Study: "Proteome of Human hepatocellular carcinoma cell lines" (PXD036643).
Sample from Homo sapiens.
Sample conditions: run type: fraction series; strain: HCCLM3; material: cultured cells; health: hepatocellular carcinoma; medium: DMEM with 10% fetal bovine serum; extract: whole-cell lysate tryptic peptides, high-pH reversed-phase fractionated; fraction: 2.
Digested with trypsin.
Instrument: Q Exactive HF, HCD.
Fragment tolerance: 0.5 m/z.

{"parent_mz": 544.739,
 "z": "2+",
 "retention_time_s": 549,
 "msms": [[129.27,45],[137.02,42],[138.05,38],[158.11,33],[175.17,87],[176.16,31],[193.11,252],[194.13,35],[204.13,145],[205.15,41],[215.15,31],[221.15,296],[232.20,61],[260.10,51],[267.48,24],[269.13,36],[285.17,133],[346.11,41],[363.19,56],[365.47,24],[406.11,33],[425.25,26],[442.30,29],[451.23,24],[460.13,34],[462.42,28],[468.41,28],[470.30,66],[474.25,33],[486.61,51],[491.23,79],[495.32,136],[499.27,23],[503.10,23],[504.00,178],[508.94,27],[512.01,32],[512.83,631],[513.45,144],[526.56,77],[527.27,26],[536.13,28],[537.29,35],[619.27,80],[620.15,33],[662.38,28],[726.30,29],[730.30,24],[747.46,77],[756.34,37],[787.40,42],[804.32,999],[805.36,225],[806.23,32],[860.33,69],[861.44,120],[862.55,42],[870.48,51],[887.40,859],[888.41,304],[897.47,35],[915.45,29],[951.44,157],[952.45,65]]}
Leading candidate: HM[+15.9949]GQQQMGR
Assignment confidence: very strong
Formula: C41H69N17O14S2
Calculated monoisotopic mass: 1087.4651 Da
Source protein: Cell surface hyaluronidase CEMIP2 (CEMIP2, Q9UHN6)
Residues: 538-546
Taxon: Homo sapiens
Measured neutral mass: 1087.463 Da
Order not fixed by the main ion series: none
Fragment ions:
158.11  y1-NH3
175.17  y1
215.15  y2-NH3
232.20  y2
285.17  b2
363.19  y3
470.30  b4
474.25  y4-NH3
491.23  y4
619.27  y5
620.15  y5 iso1
726.30  b6
747.46  y6
787.40  y7-NH3
804.32  y7
805.36  y7 iso1
951.44  y8
952.45  y8 iso1